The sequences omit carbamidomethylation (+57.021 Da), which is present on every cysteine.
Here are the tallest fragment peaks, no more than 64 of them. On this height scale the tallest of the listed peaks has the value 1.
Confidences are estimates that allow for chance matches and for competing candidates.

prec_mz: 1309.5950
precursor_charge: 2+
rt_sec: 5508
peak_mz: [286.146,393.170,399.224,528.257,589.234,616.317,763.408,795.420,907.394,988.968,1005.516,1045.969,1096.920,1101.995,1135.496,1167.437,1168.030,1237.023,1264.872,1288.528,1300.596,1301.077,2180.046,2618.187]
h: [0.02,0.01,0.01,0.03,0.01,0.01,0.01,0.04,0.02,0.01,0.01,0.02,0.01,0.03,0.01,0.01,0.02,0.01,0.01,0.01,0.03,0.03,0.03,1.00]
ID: GVEIEGPLSAETNWDIAHM[Oxidation]ISGFE, probability 90%
Theoretical neutral mass: 2617.2006 Da
Precursor mass error: -9.6 ppm
Intensity explained: 88%
Cleavages seen: 6 of 23
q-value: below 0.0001
Source protein: Proteasome subunit beta type-4 (PSMB4, Q3T108)
Taxon: Bos taurus
Precursor neutral mass: 2617.175 Da
Order not fixed by the main ion series: G1-I4, G6-L8, S9-W14, D15-I16, A17-I20, S21-E24
Ion assignments: 399.224 [b4]; 528.257 [b5]; 795.420 [b8]; 907.394 [y8]; 1045.969 [y19(2+)]; 1101.995 [y20-NH3(2+)]; 1135.496 [y10]; 1300.596 [parent-H2O(2+)]; 1301.077 [parent-NH3(2+)]; 2180.046 [b20]; 2618.187 [parent]

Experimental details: organism=Bos taurus. Sample details: strain: Holstein (donor dams); material: pooled embryos; setting: developed in vivo; time: blastocyst. The digestion used trypsin. The experiment used timsTOF Pro as its mass spectrometer.